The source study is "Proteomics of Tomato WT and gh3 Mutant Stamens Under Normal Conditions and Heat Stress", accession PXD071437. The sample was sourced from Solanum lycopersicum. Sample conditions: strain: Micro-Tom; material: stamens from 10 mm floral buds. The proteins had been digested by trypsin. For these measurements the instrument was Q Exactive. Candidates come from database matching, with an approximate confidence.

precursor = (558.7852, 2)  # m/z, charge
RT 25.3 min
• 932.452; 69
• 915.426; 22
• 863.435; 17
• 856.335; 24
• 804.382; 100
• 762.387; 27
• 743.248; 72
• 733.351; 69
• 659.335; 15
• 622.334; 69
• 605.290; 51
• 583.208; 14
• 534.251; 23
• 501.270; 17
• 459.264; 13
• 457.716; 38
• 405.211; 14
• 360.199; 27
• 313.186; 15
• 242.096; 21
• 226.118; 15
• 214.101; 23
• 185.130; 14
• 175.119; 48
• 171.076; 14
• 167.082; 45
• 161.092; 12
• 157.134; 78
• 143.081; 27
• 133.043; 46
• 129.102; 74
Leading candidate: ALQAQAETER - secure, 99%
Mods: none
Elemental formula: C45H77N15O18
Explained intensity: 49%
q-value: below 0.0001
Stretches of unproven order: A1-L2, T8-E9
Peak identities: y7 804.382 | a2 157.134 | y8 932.452 | y6 733.351 | y5 605.290 | y1 175.119 | y8-H2O++ 457.716 | y4 534.251 | y8-NH3 915.426 | b3 313.186 | b2 185.130 | y3 405.211